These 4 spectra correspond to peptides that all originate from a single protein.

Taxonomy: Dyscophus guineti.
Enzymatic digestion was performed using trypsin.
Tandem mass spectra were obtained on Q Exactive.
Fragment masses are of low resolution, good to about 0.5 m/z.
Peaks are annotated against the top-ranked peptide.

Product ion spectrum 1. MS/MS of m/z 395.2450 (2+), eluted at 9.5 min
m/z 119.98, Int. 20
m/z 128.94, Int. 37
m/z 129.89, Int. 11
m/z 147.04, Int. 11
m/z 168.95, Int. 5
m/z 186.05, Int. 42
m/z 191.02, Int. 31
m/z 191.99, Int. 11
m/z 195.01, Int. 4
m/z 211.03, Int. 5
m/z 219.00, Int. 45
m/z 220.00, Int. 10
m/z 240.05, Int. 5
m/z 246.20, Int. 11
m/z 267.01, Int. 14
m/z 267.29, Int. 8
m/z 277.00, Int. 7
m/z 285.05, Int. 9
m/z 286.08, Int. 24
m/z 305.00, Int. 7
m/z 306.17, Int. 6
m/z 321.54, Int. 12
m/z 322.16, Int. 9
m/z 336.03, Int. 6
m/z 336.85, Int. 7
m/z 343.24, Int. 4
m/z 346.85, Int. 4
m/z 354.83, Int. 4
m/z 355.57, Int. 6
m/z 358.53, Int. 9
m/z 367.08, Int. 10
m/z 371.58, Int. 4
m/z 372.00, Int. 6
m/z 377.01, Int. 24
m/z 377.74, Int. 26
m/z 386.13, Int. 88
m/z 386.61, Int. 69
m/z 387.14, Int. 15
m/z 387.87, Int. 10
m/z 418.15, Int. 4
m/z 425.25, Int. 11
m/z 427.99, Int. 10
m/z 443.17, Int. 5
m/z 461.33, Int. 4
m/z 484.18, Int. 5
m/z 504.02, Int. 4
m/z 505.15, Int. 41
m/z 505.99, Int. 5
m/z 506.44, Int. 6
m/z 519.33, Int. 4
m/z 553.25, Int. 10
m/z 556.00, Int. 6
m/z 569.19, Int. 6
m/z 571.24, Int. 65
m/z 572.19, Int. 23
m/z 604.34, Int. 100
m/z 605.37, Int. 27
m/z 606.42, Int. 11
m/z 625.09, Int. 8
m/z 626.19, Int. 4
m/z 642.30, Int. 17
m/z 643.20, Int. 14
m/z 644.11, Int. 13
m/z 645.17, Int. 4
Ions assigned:
147.04 → y1
305.00 → y3
418.15 → y4
505.15 → y5
604.34 → y6
186.05 → b2
285.05 → b3
168.95 → b2-17
386.13 → parent-18^2
505.99 → y5 iso1
605.37 → y6 iso1
What it could be:
#1 GKVSIGTK (almost certain)

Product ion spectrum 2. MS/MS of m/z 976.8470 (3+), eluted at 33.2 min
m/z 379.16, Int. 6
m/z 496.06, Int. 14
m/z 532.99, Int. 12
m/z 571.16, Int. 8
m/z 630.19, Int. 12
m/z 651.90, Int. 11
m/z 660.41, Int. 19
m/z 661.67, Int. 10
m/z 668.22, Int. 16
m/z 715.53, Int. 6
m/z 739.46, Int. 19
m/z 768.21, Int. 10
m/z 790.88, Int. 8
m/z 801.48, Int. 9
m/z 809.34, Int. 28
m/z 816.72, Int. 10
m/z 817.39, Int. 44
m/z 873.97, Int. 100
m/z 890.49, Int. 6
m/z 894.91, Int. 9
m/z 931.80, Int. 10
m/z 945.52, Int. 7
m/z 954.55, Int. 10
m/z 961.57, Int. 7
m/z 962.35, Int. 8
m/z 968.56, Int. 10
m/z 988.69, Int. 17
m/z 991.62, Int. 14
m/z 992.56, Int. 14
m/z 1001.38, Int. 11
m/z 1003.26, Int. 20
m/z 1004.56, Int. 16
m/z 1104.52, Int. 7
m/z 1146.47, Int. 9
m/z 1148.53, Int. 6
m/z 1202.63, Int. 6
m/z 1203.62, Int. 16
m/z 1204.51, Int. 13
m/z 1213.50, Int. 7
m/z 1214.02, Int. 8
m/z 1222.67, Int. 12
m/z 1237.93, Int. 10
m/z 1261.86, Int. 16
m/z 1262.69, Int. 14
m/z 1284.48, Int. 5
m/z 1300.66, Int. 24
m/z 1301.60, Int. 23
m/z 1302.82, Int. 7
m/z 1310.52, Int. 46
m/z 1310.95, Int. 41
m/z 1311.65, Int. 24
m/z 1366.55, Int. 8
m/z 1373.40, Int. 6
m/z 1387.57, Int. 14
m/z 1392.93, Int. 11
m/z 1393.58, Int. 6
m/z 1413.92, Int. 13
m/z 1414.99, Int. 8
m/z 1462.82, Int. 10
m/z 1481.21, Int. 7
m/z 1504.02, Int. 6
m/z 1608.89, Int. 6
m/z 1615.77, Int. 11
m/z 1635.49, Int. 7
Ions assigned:
571.16 → y5
801.48 → y7
1001.38 → y9
1203.62 → y11
1387.57 → y13
1148.53 → y22^2
1213.50 → y23^2
809.34 → y23^3
1261.86 → y24^2
873.97 → y25^3
1366.55 → y26^2
1413.92 → b14
379.16 → y3-18
1300.66 → y12 or b13
1310.52 → b26^2 or y25^2
1204.51 → y11 iso1
1414.99 → b14 iso1
What it could be:
#1 VPIPPEVGSEPVVIKSPSDVTVMSSSYK (almost certain)

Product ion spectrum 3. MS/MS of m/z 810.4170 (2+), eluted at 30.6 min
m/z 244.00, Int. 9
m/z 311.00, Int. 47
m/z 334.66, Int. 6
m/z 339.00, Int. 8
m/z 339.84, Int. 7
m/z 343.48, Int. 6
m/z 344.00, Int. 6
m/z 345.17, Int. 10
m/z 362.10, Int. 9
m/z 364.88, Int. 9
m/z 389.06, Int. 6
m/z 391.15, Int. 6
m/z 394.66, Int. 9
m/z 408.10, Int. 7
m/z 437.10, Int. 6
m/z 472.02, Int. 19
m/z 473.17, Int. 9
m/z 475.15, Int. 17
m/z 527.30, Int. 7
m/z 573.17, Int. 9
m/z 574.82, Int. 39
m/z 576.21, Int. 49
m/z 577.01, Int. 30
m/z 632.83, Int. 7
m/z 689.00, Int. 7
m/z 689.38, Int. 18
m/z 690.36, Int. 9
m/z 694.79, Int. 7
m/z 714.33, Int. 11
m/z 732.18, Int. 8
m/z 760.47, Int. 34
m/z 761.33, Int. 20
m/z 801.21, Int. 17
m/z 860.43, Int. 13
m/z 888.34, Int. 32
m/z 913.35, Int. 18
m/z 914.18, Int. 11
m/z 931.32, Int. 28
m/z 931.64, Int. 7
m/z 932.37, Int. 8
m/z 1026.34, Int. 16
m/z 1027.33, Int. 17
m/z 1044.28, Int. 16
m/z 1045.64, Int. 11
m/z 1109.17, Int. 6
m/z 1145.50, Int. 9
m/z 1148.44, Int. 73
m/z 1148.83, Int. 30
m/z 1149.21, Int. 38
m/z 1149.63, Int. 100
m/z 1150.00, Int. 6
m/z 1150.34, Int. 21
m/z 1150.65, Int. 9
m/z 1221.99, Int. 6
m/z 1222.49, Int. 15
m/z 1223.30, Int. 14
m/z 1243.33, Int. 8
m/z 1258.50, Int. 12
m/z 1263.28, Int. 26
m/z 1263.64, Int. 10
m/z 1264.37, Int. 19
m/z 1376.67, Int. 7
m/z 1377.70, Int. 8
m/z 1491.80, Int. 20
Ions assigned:
362.10 → y3
475.15 → y4
576.21 → y5
689.38 → y6
760.47 → y7
888.34 → y8
1148.44 → y10
574.82 → y10^2
1263.64 → y11
1376.67 → y12
244.00 → b2
472.02 → b4
732.18 → b6
860.43 → b7
931.32 → b8
1044.28 → b9
1145.50 → b10
1258.50 → b11
344.00 → y3-18
339.00 → b3-18
714.33 → b6-18
913.35 → b8-18
1026.34 → b9-18
1027.33 → b9-17
801.21 → parent-18^2
690.36 → y6 iso1
761.33 → y7 iso1
914.18 → b8-18 iso1
1377.70 → y12 iso1
What it could be:
#1 ENLDPYQAITIQSK (almost certain)

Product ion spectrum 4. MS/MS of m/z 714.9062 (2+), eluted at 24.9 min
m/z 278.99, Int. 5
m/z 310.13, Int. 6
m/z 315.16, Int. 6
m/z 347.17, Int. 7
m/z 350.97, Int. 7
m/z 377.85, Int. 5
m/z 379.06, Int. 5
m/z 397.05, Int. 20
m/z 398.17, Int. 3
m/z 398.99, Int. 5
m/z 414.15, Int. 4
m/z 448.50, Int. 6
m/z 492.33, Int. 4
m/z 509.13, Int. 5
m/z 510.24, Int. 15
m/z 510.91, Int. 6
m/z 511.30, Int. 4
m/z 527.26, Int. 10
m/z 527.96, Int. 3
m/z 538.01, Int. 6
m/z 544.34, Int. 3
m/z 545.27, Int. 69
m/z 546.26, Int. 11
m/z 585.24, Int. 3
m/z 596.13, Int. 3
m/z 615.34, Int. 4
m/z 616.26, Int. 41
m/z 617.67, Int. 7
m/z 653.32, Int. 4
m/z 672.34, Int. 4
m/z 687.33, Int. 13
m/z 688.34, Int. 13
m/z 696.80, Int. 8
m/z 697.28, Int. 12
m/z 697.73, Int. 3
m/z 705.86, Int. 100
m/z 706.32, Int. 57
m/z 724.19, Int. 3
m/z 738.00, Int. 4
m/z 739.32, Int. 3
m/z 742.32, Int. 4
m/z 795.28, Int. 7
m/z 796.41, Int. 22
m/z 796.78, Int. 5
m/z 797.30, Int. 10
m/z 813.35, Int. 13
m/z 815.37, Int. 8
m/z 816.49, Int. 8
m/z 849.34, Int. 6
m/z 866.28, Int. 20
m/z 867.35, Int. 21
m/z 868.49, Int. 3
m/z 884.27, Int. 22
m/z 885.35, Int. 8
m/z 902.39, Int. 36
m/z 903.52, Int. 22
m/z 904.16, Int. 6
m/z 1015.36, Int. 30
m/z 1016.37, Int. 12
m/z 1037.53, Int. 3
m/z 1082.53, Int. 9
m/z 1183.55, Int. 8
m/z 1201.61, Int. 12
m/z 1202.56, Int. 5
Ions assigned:
347.17 → y3
545.27 → y5
616.26 → y6
687.33 → y7
815.37 → y8
902.39 → y9
1015.36 → y10
1201.61 → y12
315.16 → b3
414.15 → b4
527.26 → b5
742.32 → b7
813.35 → b8
884.27 → b9
1082.53 → b11
1183.55 → b12
397.05 → b4-17
510.24 → b5-17
795.28 → b8-18
796.41 → b8-17
867.35 → b9-17
705.86 → parent-18^2
398.17 → b4-17 iso1
546.26 → y5 iso1
868.49 → b9-17 iso1
903.52 → y9 iso1
1016.37 → y10 iso1
1202.56 → y12 iso1
What it could be:
#1 QVSVISQAAPTTVK (almost certain)

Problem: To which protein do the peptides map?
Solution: PRIT domain-containing protein (A0AAU7BBB6).